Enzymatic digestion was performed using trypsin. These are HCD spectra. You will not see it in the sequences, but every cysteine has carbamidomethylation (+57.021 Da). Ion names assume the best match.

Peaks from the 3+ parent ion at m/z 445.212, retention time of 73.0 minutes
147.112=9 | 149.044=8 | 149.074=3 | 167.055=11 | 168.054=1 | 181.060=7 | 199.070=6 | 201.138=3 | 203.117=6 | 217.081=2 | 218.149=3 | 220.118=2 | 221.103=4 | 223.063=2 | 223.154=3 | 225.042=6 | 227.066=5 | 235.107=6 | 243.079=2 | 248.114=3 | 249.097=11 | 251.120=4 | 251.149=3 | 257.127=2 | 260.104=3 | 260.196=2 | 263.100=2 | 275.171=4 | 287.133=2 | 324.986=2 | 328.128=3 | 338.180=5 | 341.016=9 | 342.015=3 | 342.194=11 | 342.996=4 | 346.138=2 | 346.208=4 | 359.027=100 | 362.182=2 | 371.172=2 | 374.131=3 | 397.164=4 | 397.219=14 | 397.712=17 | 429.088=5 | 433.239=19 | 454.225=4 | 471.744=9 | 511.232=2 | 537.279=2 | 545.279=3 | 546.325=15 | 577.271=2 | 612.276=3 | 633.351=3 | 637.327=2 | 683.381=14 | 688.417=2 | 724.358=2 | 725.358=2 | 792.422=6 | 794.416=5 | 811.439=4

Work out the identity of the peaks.
y1 +K (147.112); y2 +A (218.149); y3 +G (275.171); y4 +A (346.208); y5 +S (433.239); y6 +I (546.325); y7 +H (683.381); y7++ (342.194); y8 +Q (811.439); y9++ +M (471.744); y10++ +F (545.279); y8-NH3 (794.416); y8-H2O++ (397.219); y8-NH3++ (397.712); b2-H2O (227.066); b3-H2O (374.131); a2 (217.081); int(SAGA) (287.133); int(HIS) (338.180); int(MQH) (397.164)

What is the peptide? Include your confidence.
EDFMQHISAGAK
Estimated confidence: 0.99

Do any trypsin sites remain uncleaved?
Zero missed sites.

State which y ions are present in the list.
y1, y2, y3, y4, y5, y6, y7, y8, y9 and y10.

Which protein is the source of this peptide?
Glyceraldehyde-3-phosphate dehydrogenase (B9G79_13380, A0A1Z3NAJ6, Bdellovibrio bacteriovorus), residues 103 to 114.